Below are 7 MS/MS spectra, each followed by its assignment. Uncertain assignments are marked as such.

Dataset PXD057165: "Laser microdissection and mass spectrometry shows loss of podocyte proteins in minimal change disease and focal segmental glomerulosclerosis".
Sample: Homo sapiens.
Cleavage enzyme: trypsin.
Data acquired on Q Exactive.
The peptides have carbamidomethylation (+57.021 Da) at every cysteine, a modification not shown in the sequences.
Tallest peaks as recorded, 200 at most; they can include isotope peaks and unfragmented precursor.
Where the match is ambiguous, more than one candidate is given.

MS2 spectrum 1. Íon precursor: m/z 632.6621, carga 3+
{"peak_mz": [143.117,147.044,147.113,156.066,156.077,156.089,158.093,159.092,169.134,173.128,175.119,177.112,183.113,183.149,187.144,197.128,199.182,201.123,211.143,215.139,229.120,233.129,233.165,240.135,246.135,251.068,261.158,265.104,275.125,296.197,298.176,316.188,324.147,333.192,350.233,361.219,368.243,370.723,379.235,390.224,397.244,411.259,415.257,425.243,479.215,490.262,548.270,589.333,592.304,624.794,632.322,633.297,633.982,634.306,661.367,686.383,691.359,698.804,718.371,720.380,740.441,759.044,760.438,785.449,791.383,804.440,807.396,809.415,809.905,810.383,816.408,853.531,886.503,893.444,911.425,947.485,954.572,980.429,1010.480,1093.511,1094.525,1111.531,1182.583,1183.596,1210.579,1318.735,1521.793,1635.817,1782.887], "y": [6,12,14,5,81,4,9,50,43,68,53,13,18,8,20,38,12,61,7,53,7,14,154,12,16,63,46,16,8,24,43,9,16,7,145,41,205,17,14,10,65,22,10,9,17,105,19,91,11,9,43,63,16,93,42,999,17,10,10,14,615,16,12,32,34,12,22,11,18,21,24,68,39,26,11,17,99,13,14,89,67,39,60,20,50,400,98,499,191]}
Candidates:
#1 LFDSDPITVTVPVEVSR + a sodium ion in place of a proton (+21.982 Da) (site open) (90%)
Peak identities: 158.093 -> y1-NH3, 169.134 -> int VP-CO, 173.128 -> int TV-CO, 175.119 -> y1, 183.113 -> int TV-H2O, 183.149 -> int PI-CO, 187.144 -> int IT-CO, 197.128 -> int VP, 201.123 -> int TV, 211.143 -> int PI, 215.139 -> int IT, 229.120 -> int VE, 233.165 -> a2, 261.158 -> b2, 296.197 -> int VPV, 298.176 -> int TVP, 361.219 -> y3, 397.244 -> int VTVP, 411.259 -> int PITV, 415.257 -> int ITVT, 425.243 -> int VPVE, 490.262 -> y4, 589.333 -> y5, 686.383 -> y6, 785.449 -> y7, 809.415 -> y15-H2O++, 809.905 -> y15-NH3++, 886.503 -> y8, 911.425 -> b8, 1010.480 -> b9, 1093.511 -> b10-H2O, 1111.531 -> b10, 1210.579 -> b11, 1635.817 -> y15, 1782.887 -> y16

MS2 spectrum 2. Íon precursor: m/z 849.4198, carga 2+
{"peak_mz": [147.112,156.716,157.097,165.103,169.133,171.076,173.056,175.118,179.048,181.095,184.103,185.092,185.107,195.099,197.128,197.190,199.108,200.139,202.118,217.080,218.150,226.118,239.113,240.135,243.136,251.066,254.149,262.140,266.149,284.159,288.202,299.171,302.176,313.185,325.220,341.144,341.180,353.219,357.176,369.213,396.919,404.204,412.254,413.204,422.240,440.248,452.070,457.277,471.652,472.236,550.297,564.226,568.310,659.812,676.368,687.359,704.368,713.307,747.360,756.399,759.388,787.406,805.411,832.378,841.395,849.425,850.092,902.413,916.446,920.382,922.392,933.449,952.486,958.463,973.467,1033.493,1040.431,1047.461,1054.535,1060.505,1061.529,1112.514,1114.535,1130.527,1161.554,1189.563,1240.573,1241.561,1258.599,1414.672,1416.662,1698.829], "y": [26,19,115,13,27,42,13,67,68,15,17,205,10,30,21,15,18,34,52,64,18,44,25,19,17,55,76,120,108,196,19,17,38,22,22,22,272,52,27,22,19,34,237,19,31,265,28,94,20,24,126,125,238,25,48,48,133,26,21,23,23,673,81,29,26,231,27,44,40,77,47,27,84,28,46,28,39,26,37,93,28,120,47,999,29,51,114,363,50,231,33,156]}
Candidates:
#1 SPVGVQPILNEHTFC (99%)
Peak identities: 157.097 -> a2, 169.133 -> int PV-CO, 179.048 -> y1, 185.092 -> b2, 197.128 -> int PV, 226.118 -> int QP, 239.113 -> int HT, 254.149 -> int PVG, 266.149 -> b3-H2O, 284.159 -> b3, 313.185 -> a4, 341.180 -> b4, 353.219 -> int PVGV, 357.176 -> int LNE, 412.254 -> a5, 422.240 -> b5-H2O, 440.248 -> b5, 550.297 -> b6-H2O, 564.226 -> y4, 568.310 -> b6, 704.368 -> int PILNEH, 920.382 -> y7, 1033.493 -> y8, 1112.514 -> y9-H2O, 1130.527 -> y9, 1240.573 -> y10-H2O, 1241.561 -> y10-NH3, 1258.599 -> y10, 1414.672 -> y12

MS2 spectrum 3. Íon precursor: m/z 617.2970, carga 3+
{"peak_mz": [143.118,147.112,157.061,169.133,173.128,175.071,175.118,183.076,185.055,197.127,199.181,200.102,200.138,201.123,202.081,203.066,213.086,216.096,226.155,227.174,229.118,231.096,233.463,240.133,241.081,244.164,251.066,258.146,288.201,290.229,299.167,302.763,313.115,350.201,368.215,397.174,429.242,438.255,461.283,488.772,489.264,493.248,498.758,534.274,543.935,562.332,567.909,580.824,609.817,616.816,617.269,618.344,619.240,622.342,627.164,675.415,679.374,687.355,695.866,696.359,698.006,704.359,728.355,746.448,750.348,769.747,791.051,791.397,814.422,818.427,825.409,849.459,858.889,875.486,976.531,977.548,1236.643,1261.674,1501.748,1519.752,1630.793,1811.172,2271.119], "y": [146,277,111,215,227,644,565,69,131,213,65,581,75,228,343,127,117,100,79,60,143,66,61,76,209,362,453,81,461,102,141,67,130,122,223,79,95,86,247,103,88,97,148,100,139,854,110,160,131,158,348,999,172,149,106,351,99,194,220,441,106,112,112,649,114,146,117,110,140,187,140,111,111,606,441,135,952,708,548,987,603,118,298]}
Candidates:
#1 DSQEEEK[+27.9949]TEALTSAKR (85%)
Peak identities: 175.071 -> a2, 175.118 -> y1, 185.055 -> b2-H2O, 200.138 -> int AK, 203.066 -> b2, 213.086 -> int TE-H2O, 216.096 -> int SQ, 231.096 -> int TE, 240.133 -> int K[+27.9949]T-H2O, 258.146 -> int K[+27.9949]T, 313.115 -> b3-H2O, 429.242 -> y8-H2O++, 438.255 -> y8++, 461.283 -> y4, 488.772 -> y9++, 562.332 -> y5, 622.342 -> y11-H2O++, 675.415 -> y6, 687.355 -> y12-NH3++, 695.866 -> y12++, 746.448 -> y7, 875.486 -> y8, 976.531 -> y9, 1261.674 -> y11, 1501.748 -> y13-H2O, 1519.752 -> y13, 1630.793 -> y14-NH3

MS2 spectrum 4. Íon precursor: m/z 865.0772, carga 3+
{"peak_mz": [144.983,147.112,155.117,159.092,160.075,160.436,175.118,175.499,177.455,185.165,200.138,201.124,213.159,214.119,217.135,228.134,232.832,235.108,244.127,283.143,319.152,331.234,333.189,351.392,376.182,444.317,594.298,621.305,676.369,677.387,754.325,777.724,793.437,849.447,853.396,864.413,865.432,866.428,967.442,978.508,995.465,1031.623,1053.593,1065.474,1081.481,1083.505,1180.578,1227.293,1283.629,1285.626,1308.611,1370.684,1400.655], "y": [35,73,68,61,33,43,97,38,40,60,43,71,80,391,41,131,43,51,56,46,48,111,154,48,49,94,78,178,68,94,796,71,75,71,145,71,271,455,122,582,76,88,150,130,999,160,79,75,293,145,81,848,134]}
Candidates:
#1 [+26.0157]-KFSTMPFLFCNINNVCNFASR (85%)
Peak identities: 155.117 -> b1, 175.118 -> y1, 200.138 -> int NI-CO, 214.119 -> int NV, 228.134 -> int NI, 235.108 -> int FS, 333.189 -> y3, 594.298 -> y5, 621.305 -> b5, 754.325 -> y6, 853.396 -> y7, 967.442 -> y8, 978.508 -> b8, 1081.481 -> y9, 1308.611 -> y11

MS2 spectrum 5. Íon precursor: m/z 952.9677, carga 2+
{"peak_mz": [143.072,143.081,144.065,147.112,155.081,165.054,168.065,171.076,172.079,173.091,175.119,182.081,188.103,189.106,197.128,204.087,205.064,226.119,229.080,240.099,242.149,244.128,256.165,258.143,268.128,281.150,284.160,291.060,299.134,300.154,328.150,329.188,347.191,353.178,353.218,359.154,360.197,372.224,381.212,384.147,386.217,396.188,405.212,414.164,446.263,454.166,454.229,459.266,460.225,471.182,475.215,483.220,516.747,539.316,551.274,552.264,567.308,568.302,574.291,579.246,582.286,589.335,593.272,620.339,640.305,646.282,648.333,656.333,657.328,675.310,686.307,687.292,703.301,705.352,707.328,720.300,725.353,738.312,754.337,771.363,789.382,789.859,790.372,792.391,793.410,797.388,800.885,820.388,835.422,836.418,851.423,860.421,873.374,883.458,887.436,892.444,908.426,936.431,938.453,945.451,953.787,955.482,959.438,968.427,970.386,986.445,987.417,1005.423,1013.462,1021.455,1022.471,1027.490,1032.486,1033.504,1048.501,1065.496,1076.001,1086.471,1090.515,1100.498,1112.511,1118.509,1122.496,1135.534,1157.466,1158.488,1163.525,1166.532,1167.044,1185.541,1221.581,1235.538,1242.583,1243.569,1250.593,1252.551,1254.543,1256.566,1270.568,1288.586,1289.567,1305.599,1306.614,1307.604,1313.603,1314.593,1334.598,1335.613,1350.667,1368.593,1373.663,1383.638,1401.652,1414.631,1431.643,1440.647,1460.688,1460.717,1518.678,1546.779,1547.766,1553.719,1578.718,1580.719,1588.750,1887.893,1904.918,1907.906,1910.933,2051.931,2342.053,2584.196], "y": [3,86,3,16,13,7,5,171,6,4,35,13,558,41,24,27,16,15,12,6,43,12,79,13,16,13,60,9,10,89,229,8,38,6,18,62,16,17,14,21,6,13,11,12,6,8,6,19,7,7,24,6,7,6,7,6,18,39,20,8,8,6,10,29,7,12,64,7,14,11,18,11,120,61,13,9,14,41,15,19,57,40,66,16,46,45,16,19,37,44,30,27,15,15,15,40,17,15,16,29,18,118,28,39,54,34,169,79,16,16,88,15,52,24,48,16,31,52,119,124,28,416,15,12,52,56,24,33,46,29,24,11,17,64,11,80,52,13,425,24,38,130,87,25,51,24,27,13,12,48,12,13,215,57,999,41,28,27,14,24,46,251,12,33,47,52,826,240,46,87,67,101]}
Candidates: no confident match

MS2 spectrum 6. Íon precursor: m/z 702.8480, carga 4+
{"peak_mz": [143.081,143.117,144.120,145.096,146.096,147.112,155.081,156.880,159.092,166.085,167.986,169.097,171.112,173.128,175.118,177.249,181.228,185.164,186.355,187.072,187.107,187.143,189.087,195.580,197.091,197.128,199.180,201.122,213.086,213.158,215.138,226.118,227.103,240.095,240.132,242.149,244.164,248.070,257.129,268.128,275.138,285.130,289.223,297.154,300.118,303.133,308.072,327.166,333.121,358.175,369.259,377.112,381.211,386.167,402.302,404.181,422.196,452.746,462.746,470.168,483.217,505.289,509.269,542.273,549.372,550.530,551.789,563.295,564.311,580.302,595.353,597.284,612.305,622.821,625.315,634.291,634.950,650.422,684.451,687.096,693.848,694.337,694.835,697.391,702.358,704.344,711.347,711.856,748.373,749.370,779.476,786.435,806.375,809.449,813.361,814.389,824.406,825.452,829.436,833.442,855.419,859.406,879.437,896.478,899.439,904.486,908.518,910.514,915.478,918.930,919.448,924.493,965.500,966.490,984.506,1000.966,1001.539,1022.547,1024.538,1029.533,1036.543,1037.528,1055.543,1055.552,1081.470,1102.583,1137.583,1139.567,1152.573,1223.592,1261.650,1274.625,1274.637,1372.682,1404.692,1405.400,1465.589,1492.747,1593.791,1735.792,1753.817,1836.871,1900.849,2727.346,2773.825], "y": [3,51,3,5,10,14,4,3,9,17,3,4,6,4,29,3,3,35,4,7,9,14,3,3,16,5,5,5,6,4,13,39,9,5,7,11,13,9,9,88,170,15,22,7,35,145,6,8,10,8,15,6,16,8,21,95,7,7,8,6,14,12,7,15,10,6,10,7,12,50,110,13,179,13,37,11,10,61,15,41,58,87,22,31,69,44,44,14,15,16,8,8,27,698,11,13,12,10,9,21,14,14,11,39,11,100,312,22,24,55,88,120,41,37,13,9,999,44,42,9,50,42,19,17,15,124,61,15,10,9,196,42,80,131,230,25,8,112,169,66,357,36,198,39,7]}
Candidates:
#1 LVRPEVDVM[+15.9949]CTAFHDNEETFLK[+14.0157]K (75%)
#2 LVRPEVDVM[+15.9949]CTAFHDNEETFLKK[+14.0157] (15%)
Positional isomers that this scan does not fully resolve.
Peak identities (top candidate): 147.112 -> y1, 185.164 -> a2, 213.158 -> b2, 227.103 -> int PE, 289.223 -> y2, 308.072 -> int M[+15.9949]C, 333.121 -> int CTA, 369.259 -> b3, 402.302 -> y3, 549.372 -> y4, 595.353 -> b5, 634.291 -> b16+++, 650.422 -> y5, 694.337 -> b12++, 694.835 -> b12++ isotope, 711.347 -> y11++, 809.449 -> b7, 908.518 -> b8, 1022.547 -> y8, 1055.552 -> b9, 1137.583 -> y9, 1274.637 -> y10, 1404.692 -> precursor++, 1492.747 -> y12, 1593.791 -> y13, 1735.792 -> y14-H2O, 1753.817 -> y14, 1836.871 -> b16-CH4SO, 1900.849 -> b16

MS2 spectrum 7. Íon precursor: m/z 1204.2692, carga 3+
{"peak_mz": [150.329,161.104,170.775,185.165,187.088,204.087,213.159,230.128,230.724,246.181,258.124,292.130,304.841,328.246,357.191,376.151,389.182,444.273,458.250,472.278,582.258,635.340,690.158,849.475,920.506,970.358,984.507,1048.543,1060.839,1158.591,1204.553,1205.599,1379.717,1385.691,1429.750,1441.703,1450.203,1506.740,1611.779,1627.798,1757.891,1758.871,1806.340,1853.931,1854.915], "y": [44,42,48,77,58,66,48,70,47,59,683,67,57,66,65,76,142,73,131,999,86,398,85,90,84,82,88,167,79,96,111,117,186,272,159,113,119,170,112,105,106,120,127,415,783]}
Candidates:
#1 AWVNQLETQ[+0.9840]TGEASKLPYDVTTEQALTYPEVK (45%)
#2 AWVNQLETQTGEASKLPYDVTTEQ[+0.9840]ALTYPEVK (10%)
Positional isomers that this scan does not fully resolve.
Peak identities (top candidate): 230.128 -> a2, 246.181 -> y2, 258.124 -> b2, 357.191 -> b3, 376.151 -> int PYD, 472.278 -> y4, 582.258 -> b5-NH3, 635.340 -> y5, 849.475 -> y7, 920.506 -> y8, 1379.717 -> y12, 1385.691 -> y25++, 1441.703 -> y26-NH3++, 1450.203 -> y26++, 1506.740 -> y27++, 1627.798 -> y29++, 1757.891 -> b16, 1853.931 -> y16, 1854.915 -> b17